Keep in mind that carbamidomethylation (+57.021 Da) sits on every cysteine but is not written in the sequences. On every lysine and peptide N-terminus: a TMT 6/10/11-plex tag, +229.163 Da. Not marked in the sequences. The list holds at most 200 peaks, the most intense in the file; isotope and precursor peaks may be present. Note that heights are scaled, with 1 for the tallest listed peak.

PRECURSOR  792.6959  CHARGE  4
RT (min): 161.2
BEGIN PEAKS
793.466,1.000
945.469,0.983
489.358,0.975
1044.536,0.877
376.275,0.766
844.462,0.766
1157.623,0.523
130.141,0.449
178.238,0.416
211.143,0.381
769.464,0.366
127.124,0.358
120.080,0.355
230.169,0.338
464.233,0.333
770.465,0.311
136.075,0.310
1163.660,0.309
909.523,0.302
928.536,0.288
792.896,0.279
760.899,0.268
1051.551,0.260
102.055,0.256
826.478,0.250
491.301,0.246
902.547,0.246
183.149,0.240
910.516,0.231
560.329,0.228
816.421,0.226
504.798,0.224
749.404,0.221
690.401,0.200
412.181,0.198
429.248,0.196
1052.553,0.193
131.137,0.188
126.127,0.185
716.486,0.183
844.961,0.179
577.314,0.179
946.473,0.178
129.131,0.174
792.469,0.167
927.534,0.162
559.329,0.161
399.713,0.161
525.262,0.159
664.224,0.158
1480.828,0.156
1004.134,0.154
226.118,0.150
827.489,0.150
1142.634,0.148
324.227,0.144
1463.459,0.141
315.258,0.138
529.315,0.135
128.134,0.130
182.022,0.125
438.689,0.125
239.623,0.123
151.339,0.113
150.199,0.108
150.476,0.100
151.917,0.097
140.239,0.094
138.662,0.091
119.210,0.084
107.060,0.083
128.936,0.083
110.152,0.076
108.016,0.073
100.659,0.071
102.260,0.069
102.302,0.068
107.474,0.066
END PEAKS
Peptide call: GIEEGTEVIPLIPGAGEIFNADNIIK
Probability: 90%
Theoretical neutral mass: 3166.7531 Da; Matched intensity: 51%; Bonds covered: 11 of 25; Protein's organism: Felis catus; Precursor neutral mass: 3166.754 Da; Order not fixed by the main ion series: G1-E3, E4-T6, P10-I12, P13-I18, F19-N20, A21-D22, N23-I24
Identified fragments:
| m/z | ion |
|---|---|
| 102.06 | immonium E |
| 120.08 | immonium F |
| 126.13 | reporter ion |
| 127.12 | reporter ion |
| 128.13 | reporter ion |
| 129.13 | reporter ion |
| 130.14 | reporter ion |
| 131.14 | reporter ion |
| 183.15 | internal IP-CO |
| 211.14 | internal IP |
| 226.12 | internal PGA |
| 230.17 | intact tag |
| 324.23 | internal IPL |
| 376.28 | y_1 |
| 412.18 | internal PGAGE |
| 489.36 | y_2 |
| 525.26 | internal PGAGEI |
| 529.32 | b_3 |
| 716.49 | y_4 |
| 816.42 | b_6 |
| 844.46 | y_14++ |
| 844.96 | y_14++ M+1 |
| 902.55 | y_6 |
| 945.47 | b_7 |
| 946.47 | b_7 M+1 |
| 1044.54 | b_8 |
| 1157.62 | b_9 |
| 1163.66 | y_8 |

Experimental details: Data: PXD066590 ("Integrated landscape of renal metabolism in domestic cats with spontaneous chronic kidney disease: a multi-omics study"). This one is from Felis catus. The sample: material: kidney cortex. Proteolysis was carried out with trypsin. The mass spectrometer was Orbitrap Fusion Lumos.